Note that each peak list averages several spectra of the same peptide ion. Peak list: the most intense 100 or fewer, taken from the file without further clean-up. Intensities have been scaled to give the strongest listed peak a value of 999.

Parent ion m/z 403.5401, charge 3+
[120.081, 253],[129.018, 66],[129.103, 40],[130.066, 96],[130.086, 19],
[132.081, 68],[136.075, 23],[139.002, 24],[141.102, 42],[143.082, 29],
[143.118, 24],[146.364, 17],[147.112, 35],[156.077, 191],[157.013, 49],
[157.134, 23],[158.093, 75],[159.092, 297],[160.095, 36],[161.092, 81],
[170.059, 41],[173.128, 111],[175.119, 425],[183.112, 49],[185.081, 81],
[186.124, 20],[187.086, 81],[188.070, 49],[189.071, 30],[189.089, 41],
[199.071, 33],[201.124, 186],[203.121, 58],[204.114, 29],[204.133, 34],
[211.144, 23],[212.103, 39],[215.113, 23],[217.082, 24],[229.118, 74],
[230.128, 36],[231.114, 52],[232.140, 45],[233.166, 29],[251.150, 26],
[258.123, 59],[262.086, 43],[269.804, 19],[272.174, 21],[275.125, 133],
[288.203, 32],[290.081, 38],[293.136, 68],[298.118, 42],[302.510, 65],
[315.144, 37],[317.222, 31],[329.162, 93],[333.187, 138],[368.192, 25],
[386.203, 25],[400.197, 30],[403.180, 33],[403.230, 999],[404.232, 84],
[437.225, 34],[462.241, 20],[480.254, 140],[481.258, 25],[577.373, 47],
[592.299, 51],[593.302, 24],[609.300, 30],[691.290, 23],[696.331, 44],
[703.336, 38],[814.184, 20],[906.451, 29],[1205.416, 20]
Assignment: AWAALSEFTGR
Confidence: high, 99%
Modifications: none
Chemical formula: C55H81N15O16
Calculated mass: 1207.5986 Da
Protein: Respiratory nitrate reductase 1 alpha chain (narG, P09152)
Order not fixed by the main ion series: A1-W2
Peak annotations: 175.12 = y1; 232.14 = y2; 333.19 = y3; 480.25 = y4; 609.30 = y5; 696.33 = y6; 258.12 = b2; 329.16 = b3; 400.20 = b4; 158.09 = y1-NH3; 215.11 = y2-NH3; 462.24 = y4-H2O; 230.13 = a2; 120.08 = imm(F); 159.09 = imm(W); 160.10 = imm(W) isotope; 481.26 = y4 isotope

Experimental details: The material is from Escherichia coli. Precursors were fragmented using HCD.